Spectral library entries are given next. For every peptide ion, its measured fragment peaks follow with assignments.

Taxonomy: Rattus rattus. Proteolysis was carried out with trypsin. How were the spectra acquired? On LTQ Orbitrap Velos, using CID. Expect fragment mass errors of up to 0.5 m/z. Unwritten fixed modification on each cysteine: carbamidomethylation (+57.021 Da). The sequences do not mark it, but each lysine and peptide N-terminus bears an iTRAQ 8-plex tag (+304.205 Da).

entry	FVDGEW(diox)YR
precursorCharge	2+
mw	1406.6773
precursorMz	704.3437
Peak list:
201.25  3
305.29  3
424.36  11 "a1+"
451.45  7
452.36  33 "b1+"
453.34  5 "b1+ M+1"
523.34  6 "a2+"
539.27  24 "y3-NH3+"
540.26  5 "y3-NH3+ M+1"
551.38  14 "b2+"
552.34  3 "b2+ M+1"
556.30  12 "y3+"
557.28  3 "y3+ M+1"
603.72  3
604.50  4
650.60  4
661.73  3
663.99  3
665.43  6
666.46  70 "b3+"
667.44  17 "b3+ M+1"
668.36  3
669.08  3
671.66  3
675.63  3
677.53  3
724.41  4 "y5-H2O+"
725.41  5 "y5-NH3+"
726.58  3 "y5-NH3+ M+1"
742.40  100 "y5+"
743.38  32 "y5+ M+1"
754.93  4
758.26  3
781.14  5
795.56  4
851.67  3
852.57  11 "b5+"
853.58  4 "b5+ M+1"
857.41  29 "y6+"
858.44  9 "y6+ M+1"
869.56  8
870.57  4
903.68  3
956.48  36 "y7+"
957.49  19 "y7+ M+1"
1043.66  3
1070.57  5 "b6+"
1071.57  3 "b6+ M+1"
1103.54  76
1104.53  40
1105.52  3
1187.55  4
1188.53  3
1189.52  10
1190.51  5
1243.55  3
1245.61  3
1247.59  3
1261.60  4
1262.55  3
1263.59  5
1264.61  4
1265.60  5
1267.57  3
Assignment confidence: very likely, 90%